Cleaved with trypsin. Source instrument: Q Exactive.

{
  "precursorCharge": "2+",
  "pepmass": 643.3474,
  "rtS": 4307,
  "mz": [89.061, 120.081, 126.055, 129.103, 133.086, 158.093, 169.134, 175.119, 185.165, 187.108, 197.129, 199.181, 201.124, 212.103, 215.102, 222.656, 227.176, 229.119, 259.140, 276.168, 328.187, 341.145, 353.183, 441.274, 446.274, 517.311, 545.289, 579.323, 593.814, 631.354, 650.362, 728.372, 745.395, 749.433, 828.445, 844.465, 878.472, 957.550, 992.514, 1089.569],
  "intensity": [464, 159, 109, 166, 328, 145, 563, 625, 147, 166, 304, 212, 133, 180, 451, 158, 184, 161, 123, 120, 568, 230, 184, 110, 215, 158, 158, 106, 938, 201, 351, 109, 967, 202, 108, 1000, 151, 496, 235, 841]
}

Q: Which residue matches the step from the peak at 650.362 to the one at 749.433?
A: Gap of 99.071 observed, consistent with residue mass 99.068 for valine (V).

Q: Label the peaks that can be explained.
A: imm F 120.081, y1-NH3 158.093, a2 169.134, y1 175.119, b2 197.129, internal EV-CO 201.124, internal PN 212.103, internal EV 229.119, b3-H2O 276.168, internal PNE 341.145, y10++ 545.289, y5 579.323, y11++ 593.814, y6 650.362, y7 749.433, y8 878.472, y9 992.514, y10 1089.569

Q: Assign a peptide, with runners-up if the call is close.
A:
1. VPPNEVAVFTGR 0.99
Likely also present: VDILVNNAGITR (2+), giving b2 215.102, b3 328.187, b4 441.274, y4 446.274, y5 517.311, y6 631.354, y7 745.395, y8 844.465, y9 957.550